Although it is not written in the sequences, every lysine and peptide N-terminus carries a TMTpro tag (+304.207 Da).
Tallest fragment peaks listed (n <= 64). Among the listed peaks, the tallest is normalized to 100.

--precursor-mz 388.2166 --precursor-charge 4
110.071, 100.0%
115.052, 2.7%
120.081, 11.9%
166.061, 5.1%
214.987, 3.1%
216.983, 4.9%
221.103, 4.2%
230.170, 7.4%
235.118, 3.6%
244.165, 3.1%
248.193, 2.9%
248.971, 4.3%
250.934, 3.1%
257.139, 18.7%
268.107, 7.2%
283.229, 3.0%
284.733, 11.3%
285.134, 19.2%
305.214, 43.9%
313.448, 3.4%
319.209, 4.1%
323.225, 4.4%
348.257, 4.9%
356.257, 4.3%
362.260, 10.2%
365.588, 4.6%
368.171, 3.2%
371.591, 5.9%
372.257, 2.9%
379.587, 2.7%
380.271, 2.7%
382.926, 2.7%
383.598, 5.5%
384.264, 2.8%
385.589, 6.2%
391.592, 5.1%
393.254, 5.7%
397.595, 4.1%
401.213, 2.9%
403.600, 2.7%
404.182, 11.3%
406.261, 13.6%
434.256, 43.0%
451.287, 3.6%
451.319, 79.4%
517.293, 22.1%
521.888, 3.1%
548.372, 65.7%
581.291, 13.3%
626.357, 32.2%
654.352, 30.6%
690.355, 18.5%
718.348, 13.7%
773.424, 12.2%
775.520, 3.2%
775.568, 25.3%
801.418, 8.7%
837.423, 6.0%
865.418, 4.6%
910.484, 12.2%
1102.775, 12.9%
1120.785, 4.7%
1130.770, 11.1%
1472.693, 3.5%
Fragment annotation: 451.319 is y1, 548.372 is y2, 434.256 is b1, 581.291 is b2, 718.348 is b3, 865.418 is b4, 517.293 is b2-CH4SO, 654.352 is b3-CH4SO, 801.418 is b4-CH4SO, 406.261 is a1, 690.355 is a3, 837.423 is a4, 235.118 is HP internal, 257.139 is HF-CO internal, 285.134 is HF internal, 110.071 is immonium H, 120.081 is immonium F, 305.214 is whole tag
Assignment: EM(+15.99)HFHPK
Match confidence: 0.99
Formula: C58[13C]14H110N14[15N]4O17S
Precursor error: +0.3 ppm
Matched intensity: 64%
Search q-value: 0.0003

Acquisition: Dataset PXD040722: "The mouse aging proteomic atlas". Biological source: Mus musculus. Sample details: strain: C57BL/6J; genotype: wild type; mixed in run: ages 6, 15, 24 and 30 months. Digestion: trypsin. MS used: Orbitrap Fusion Lumos.